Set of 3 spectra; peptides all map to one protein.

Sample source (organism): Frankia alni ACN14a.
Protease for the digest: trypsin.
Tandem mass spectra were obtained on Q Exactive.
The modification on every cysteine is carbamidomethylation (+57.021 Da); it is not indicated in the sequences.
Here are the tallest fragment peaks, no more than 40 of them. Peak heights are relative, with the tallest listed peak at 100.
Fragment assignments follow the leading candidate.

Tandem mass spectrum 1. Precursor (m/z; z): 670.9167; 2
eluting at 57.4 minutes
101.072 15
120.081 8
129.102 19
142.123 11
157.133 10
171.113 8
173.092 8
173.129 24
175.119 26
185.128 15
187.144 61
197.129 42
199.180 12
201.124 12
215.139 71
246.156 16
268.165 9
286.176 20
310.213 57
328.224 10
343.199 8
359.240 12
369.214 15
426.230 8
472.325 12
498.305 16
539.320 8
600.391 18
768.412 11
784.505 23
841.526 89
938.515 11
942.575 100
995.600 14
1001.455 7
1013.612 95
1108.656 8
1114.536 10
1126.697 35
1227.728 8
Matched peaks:
- y1, 175.119
- y2, 246.156
- y3, 359.240
- y4, 472.325
- y7, 784.505
- y8, 841.526
- y9, 942.575
- y10, 1013.612
- y11, 1126.697
- b2, 215.139
- b3, 328.224
- y10-H2O, 995.600
- y10-H2O^2, 498.305
- b2-H2O, 197.129
- b3-H2O, 310.213
- b6-H2O, 539.320
- a2, 187.144
- internal IA-CO, 157.133
- internal GI, 171.113
- internal AT, 173.092
- internal IA, 185.128
- internal TIA-H2O, 268.165
- internal TIA, 286.176
- internal IATG, 343.199
- immonium Q, 101.072
What it could be: {"ITIATGIAQILAR": "secure, 99%"}

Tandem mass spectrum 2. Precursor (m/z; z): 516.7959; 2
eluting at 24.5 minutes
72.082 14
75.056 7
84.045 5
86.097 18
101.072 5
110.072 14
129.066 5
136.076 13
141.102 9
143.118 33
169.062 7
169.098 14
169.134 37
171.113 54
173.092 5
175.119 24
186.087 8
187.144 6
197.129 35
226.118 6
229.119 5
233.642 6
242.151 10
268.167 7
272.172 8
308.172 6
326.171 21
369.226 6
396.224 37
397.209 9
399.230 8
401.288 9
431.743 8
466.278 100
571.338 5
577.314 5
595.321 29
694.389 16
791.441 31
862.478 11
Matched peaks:
- y1, 175.119
- y2, 272.172
- y3, 369.226
- y4, 466.278
- y5, 595.321
- y6, 694.389
- y7, 791.441
- y7^2, 396.224
- y8, 862.478
- y8^2, 431.743
- b2, 171.113
- b3, 242.151
- y5-H2O, 577.314
- a2, 143.118
- internal AP-CO, 141.102
- internal AP, 169.098
- internal PV-CO, 169.134
- internal PV, 197.129
- internal VE, 229.119
- internal VAP, 268.167
- internal PVE, 326.171
- internal APVE, 397.209
- immonium V, 72.082
- immonium E-H2O, 84.045
What it could be: {"AVAPVEPPPR": "secure, 99%"}

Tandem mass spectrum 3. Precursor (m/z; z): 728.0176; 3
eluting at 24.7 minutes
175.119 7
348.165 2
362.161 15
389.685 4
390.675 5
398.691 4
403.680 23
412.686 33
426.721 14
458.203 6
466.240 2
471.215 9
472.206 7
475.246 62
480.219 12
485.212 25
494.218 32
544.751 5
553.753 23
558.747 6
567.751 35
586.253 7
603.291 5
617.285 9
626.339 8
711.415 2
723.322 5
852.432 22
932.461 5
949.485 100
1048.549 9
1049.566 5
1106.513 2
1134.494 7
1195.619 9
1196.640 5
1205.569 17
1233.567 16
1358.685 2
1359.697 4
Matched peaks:
- y1, 175.119
- y6, 626.339
- y8, 852.432
- y8^2, 426.721
- y9, 949.485
- y9^2, 475.246
- y10, 1048.549
- y11, 1195.619
- y12, 1358.685
- b4, 458.203
- b6, 586.253
- b7, 723.322
- b7^2, 362.161
- b8^2, 412.686
- b9^2, 494.218
- b10, 1134.494
- b10^2, 567.751
- b11, 1233.567
- b11^2, 617.285
- y9-NH3, 932.461
- y9-H2O^2, 466.240
- b8-H2O^2, 403.680
- b9-H2O^2, 485.212
- b10-H2O^2, 558.747
- a11, 1205.569
What it could be: {"DRADGAHTYFVPPEHTAAAR": "secure, 99%"}

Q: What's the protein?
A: Luciferase-like domain-containing protein (FRAAL0072, Q0RUI5).

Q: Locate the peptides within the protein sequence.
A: ITIATGIAQILAR (73-85), AVAPVEPPPR (148-157), DRADGAHTYFVPPEHTAAAR (172-191).

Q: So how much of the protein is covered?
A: Together they cover 43 out of 309 residues (14%).